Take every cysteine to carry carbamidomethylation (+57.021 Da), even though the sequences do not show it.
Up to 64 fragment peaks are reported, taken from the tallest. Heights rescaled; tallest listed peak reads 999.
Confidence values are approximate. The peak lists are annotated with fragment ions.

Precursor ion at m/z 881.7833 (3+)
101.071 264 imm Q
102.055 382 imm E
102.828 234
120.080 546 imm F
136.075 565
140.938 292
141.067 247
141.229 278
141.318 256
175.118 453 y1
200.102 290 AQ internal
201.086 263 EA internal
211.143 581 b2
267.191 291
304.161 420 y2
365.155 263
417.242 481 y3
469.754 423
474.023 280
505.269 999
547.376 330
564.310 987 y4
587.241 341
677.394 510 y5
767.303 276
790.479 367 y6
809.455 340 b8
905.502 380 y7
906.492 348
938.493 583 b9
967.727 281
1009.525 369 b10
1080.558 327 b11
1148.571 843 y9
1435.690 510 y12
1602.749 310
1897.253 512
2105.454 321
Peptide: IPLVSPAMEAAQGTENEDLLFLER
Conf.: 99%
Modified residues: none
Formula: C116H187N29O39S
Precursor error: +0.7 ppm
Backbone bonds with an ion: 14 of 23
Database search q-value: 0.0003
Measured neutral mass: 2642.328 Da
Residues the ladder does not order: I1-P2, L3-M8, G13-E15, N16-E17

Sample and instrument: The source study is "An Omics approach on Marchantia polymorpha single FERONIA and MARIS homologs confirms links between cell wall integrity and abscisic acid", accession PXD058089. The material is from Marchantia polymorpha. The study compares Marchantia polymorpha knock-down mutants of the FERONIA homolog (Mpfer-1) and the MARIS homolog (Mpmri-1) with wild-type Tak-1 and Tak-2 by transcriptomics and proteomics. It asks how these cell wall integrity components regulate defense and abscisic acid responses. Conditions of this sample: run type: fraction series; material: thallus with rhizoids; pooled conditions: Tak-1, Tak-2, Mpfer-1, Mpmri-1; extract: strong cation exchange fractionation; fraction: SCX fraction 6. The proteins were cleaved with trypsin. Acquired on Q Exactive Plus with HCD.